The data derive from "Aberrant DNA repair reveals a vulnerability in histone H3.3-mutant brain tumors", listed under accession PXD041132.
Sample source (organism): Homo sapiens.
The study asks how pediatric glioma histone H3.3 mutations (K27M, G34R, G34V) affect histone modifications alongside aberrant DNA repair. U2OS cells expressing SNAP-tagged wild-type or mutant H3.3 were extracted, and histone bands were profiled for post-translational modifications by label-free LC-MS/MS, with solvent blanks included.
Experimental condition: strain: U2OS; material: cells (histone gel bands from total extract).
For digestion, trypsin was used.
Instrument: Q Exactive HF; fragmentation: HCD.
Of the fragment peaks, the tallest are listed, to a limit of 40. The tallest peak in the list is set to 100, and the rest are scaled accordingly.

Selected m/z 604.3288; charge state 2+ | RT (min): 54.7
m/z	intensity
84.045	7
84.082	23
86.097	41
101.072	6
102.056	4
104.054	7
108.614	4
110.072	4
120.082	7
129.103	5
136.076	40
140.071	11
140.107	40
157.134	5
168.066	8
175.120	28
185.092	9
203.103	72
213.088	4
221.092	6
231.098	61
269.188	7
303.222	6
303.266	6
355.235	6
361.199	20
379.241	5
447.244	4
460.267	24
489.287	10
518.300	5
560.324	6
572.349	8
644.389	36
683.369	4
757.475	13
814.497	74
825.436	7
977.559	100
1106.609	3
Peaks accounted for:
mz,ion
175.120,y1
361.199,y2
460.267,y3
644.389,y4
757.475,y5
379.241,y5++
814.497,y6
977.559,y7
489.287,y7++
1106.609,y8
231.098,b2
213.088,b2-H2O
203.103,a2
221.092,internal-YG
355.235,internal-GLK[Propionyl]
518.300,internal-YGLK[Propionyl]
84.045,Imm-E-H2O
86.097,Imm-L/I
102.056,Imm-E
136.076,Imm-Y
Likeliest peptide: TEYGLK[Propionyl]VWR
Conf.: 90%
Lower-ranked matches: n/a
Theoretical neutral mass: 1206.6397 Da
Precursor error: +2.8 ppm
Intensity explained: 76%
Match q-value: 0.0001
Organism: Homo sapiens
Measured neutral mass: 1206.643 Da
Order not shown by the fragments: none